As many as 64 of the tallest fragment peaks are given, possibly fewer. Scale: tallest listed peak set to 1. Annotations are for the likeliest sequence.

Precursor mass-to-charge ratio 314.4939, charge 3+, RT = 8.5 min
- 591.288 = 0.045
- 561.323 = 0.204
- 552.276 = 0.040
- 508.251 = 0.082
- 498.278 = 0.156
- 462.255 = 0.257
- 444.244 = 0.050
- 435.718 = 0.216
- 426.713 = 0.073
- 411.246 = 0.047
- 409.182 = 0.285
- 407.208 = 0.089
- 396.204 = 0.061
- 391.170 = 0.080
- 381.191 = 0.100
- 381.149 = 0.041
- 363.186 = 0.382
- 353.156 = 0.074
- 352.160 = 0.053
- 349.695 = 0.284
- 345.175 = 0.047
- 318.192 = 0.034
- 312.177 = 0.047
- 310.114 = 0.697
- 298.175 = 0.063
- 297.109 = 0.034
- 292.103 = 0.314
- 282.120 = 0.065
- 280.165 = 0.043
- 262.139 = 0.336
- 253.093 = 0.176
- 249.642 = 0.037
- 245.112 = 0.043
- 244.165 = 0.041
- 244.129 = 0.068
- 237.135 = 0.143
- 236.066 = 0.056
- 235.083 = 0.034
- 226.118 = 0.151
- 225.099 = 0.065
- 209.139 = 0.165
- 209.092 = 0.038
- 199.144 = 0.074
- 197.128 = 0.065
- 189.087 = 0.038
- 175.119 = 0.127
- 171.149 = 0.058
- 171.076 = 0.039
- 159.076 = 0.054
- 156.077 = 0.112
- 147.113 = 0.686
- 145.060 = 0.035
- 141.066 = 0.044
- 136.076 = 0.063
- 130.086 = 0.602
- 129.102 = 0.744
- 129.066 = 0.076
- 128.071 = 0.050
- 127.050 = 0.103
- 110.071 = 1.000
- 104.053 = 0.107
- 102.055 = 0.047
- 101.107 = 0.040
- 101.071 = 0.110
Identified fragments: y1 147.11, y2 262.14, y3 363.19, y4 462.26, y5 561.32, y6 2+ 349.70, y7 2+ 407.21, y8 2+ 435.72, b2 129.07, b4 381.15, y1-H2O 129.10, y1-NH3 130.09, y2-H2O 244.13, y2-NH3 245.11, y3-H2O 345.18, y4-H2O 444.24, y8-H2O 2+ 426.71, a2 101.07, a4 353.16, int(VV-CO) 171.15, int(VV) 199.14, int(HV-CO) 209.14, int(DH-CO) 225.10, int(HV) 237.14, int(DH) 253.09, int(GDH) 310.11, int(DHV) 352.16, int(GDHV) 409.18, immonium K 101.11, immonium H 110.07
Top candidate: AGDHVVTDK
Confidence: near certain, 99%
Competing matches: none close
Elemental formula: C39H64N12O15
Calculated mass: 940.4614 Da
Mass error: -1.6 ppm
Explained intensity: 74%
Bond coverage: 8 of 8
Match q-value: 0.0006
Stretches of unproven order: none

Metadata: The digest was prepared with trypsin. Spectra from Q Exactive HF, fragmentation method HCD.